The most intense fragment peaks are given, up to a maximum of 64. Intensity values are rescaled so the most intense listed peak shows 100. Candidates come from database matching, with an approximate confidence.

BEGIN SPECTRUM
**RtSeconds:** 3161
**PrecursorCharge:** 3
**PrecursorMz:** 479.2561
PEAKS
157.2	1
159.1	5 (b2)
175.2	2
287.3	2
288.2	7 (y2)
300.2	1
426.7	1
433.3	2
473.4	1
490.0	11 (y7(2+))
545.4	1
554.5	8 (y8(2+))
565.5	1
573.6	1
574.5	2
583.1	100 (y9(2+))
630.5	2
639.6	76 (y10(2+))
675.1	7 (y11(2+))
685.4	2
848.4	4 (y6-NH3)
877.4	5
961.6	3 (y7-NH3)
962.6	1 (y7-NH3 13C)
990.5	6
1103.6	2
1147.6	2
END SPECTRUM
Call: SAIGELYEREIR
Conf.: secure, 99%
Other candidates: n/a
Mods: none
Chemical formula: C62H102N18O21
Calculated monoisotopic mass: 1434.7467 Da
Precursor mass error: -0.2 ppm
Matched intensity: 87%
Backbone bonds with an ion: 6 of 11
Source protein: Neurofilament heavy polypeptide (NEFH, A0A6J0UED7)
Residues: 143-154
Organism: Pogona vitticeps
Residues the ladder does not order: L6-E10, I11-R12

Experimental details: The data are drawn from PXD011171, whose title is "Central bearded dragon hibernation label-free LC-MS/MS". The sample under study is from Pogona vitticeps. Enzyme: trypsin. Spectra were acquired on Orbitrap Fusion Lumos. Expect fragment mass errors of up to 0.5 m/z.